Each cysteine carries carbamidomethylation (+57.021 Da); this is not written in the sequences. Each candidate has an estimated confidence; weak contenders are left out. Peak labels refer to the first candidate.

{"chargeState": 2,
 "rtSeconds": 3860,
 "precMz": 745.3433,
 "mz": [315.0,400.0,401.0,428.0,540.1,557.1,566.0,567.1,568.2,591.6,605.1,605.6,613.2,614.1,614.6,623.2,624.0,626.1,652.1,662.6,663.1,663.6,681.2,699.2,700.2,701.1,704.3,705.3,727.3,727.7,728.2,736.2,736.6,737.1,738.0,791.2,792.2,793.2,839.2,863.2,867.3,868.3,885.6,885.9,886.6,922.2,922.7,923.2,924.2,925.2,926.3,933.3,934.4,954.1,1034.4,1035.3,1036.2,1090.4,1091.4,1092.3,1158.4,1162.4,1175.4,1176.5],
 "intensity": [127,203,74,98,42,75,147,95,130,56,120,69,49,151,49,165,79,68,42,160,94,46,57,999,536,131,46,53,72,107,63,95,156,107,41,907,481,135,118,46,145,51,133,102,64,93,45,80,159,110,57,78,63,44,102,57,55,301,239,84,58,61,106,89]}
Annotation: y5+ = 566.0 | y6+ +G = 623.2 | y8+ +PA = 791.2 | y9+ +M = 922.2 | y11+ +PA = 1090.4 | b4+ = 400.0 | b6+ +PA = 568.2 | b7+ +M = 699.2 | b9+ +PA = 867.3 | b10+ +G = 924.2 | b7-H2O+ = 681.2 | a6+ = 540.1 | y6-H2O+ or b13++ = 605.1 | precursor-H2O++ = 736.2 | b4+ 13C = 401.0 | y6+ 13C = 624.0 | b7+ 13C = 700.2 | y8+ 13C = 792.2 | b9+ 13C = 868.3 | b10+ 13C = 925.2 | y11+ 13C = 1091.4
Top hit: KEAAPAMPAGPGMDF
Match confidence: very strong, 99%
Molecular formula: C65H100N16O20S2
Calculated mass: 1488.6741 Da
Precursor error: -1.4 ppm
Backbone bonds with an ion: 5 of 14
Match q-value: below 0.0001
Neutral mass: 1488.672 Da

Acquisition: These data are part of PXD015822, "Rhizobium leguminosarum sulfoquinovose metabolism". Organism(s): Rhizobium cf. leguminosarum. Sample conditions: material: whole cell lysate; treatment: sulfoquinovose. Cleaved with trypsin. Peptides were fragmented with CID and the spectra were recorded on LTQ Orbitrap Elite. Fragment m/z values are accurate only to about 0.5.